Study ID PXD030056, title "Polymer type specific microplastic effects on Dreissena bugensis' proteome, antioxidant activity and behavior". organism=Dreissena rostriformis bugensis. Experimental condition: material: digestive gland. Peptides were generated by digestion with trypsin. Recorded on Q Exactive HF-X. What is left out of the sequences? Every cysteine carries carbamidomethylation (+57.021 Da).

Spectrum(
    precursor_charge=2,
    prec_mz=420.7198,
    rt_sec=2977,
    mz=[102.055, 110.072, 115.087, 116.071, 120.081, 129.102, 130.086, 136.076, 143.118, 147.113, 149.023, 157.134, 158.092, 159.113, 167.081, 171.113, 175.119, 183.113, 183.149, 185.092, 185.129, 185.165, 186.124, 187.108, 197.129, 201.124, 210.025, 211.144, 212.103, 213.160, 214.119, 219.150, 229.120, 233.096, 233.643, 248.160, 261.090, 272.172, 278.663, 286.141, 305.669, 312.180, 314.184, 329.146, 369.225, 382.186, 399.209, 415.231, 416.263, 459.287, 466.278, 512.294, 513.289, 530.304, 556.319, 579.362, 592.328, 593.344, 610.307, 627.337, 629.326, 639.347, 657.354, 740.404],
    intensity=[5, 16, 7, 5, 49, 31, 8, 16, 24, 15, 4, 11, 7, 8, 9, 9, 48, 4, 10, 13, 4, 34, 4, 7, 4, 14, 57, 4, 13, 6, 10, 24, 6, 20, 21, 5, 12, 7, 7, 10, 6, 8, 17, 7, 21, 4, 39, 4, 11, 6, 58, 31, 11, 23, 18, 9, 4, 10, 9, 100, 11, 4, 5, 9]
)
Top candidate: [+43.0058]-GIDISHR
Confidence: strong, 85%
Runners-up: none found
PTMs: carbamylation on the N-terminus | Elemental formula: C34H57N13O12 | Error: +0.1 ppm | Precursor neutral mass: 839.425 Da
Peaks accounted for: 175.12 y1 +R; 312.18 y2 +H; 399.21 y3 +S; 512.29 y4 +I; 740.40 y6 +ID; 214.12 b2 +[+43.0058]-GI; 329.15 b3 +D; 158.09 y1-17; 382.19 y3-17; 186.12 a2; 110.07 imm. H